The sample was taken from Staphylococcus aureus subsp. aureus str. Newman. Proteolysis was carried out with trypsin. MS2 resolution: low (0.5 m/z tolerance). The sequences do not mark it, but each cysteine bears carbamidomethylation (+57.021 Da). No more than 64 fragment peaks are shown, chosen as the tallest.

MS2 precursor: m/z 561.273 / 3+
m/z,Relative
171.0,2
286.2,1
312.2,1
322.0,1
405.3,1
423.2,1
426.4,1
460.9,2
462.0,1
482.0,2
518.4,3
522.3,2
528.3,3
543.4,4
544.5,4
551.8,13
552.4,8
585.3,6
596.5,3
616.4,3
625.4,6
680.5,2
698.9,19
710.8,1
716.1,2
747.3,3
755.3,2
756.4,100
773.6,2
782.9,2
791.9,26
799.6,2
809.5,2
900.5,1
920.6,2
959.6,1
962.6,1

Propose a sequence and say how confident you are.
VADFEPTIESAAEHR(+10), 0.99

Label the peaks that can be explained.
* 522.3 = y4
* 551.8 = y10-H2O++
* 625.4 = y11++
* 680.5 = y6
* 698.9 = y12++
* 756.4 = y13++
* 791.9 = y14++
* 809.5 = y7